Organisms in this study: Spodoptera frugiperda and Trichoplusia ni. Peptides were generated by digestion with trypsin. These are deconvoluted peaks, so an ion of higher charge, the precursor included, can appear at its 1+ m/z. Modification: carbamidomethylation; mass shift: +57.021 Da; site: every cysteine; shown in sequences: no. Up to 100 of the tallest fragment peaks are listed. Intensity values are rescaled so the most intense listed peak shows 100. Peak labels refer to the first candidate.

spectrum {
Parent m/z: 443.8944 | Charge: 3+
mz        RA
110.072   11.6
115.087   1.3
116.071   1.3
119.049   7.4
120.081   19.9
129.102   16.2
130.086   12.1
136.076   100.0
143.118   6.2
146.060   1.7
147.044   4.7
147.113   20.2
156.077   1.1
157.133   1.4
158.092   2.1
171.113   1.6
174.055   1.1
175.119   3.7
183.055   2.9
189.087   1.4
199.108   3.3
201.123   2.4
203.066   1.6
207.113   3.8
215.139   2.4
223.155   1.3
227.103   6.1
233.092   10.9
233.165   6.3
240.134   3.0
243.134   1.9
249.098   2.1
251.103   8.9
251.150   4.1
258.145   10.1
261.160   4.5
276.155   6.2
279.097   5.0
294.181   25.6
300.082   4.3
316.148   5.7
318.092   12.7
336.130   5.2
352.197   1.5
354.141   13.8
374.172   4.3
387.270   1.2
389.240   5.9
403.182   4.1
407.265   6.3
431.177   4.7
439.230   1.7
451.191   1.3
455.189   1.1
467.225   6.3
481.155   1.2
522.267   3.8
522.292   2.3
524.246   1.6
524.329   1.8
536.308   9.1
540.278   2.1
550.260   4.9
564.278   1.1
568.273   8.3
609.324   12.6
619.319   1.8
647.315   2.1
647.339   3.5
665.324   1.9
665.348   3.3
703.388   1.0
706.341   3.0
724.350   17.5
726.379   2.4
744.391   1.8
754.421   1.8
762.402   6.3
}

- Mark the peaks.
  y1 (147.113), y2 (276.155), y3 (389.240), y4 (536.308), y5 (665.348), y6 (762.402), b3 (354.141), b4 (467.225), b5 (568.273), b6 (665.324), y1-H2O (129.102), y1-NH3 (130.086), y2-H2O (258.145), y5-H2O (647.339), y6-H2O (744.391), b3-H2O (336.130), b5-H2O (550.260), b6-H2O (647.315), a2 (189.087), a4 (439.230), a5 (540.278), int HLT (352.197), int PEF (374.172), imm(H) (110.072), imm(F) (120.081)

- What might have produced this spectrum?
  SEHLTPEFLEK
Estimated confidence: near certain, 99%

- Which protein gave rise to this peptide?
  Glutathione S-transferase GST epsilon14 (A0A5Q0TZ30, Spodoptera frugiperda), residues 38 to 48; the same sequence is also encoded elsewhere (other genes: 1).

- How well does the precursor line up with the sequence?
  Theoretical m/z 443.8944; mass error +0.1 ppm.

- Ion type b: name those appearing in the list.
  b3, b4, b5 and b6.